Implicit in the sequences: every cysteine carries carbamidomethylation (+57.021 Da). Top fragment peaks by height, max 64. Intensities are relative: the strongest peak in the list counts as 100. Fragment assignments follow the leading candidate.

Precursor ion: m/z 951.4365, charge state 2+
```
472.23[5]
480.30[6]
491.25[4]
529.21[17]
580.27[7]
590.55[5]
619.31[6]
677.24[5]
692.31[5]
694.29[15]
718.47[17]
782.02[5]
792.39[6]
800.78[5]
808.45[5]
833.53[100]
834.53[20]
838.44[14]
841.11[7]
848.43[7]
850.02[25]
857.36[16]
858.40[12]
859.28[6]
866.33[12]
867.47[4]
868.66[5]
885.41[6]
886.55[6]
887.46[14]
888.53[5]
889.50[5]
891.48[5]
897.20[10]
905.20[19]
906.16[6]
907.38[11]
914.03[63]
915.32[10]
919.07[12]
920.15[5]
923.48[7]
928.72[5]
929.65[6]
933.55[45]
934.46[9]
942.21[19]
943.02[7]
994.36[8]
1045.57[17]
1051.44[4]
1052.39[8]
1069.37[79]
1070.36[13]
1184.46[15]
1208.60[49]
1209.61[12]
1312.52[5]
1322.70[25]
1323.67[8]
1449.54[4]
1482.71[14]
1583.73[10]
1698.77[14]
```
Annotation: 580.27 (y5), 694.29 (y6), 857.36 (y7), 1069.37 (y9), 1184.46 (y10), 1312.52 (y12), 1449.54 (y13), 782.02 (y14 2+), 838.44 (y15 2+), 590.55 (b5), 718.47 (b7), 833.53 (b8), 1045.57 (b10), 1208.60 (b11), 1322.70 (b12), 1482.71 (b13), 1583.73 (b14), 792.39 (b14 2+), 1698.77 (b15), 850.02 (b15 2+), 914.03 (b16 2+), 677.24 (y6-NH3), 1051.44 (y9-H2O), 1052.39 (y9-NH3), 942.21 (precursor-H2O 2+), 834.53 (b8 isotope), 1070.36 (y9 isotope), 1209.61 (b11 isotope), 1323.67 (b12 isotope)
Top candidate: LLLLHGADPDYNCTDQG (0.99)
Mods: only the fixed ones; Molecular formula: C81H124N22O29S; Monoisotopic mass: 1900.8625 Da; Backbone bonds with an ion: 13 of 16; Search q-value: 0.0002; Measured neutral mass: 1900.858 Da; Termini: one end was not made by the enzyme

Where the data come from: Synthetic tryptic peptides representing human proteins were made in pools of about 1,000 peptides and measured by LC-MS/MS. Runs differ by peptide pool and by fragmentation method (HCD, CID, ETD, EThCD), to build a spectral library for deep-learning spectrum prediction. Conditions of this sample: run type: standard; material: synthetic tryptic peptide pool. These are CID spectra acquired on Orbitrap Fusion ETD. The fragment scans are low resolution (about ±0.5 m/z). Sample: chemically synthesised peptides.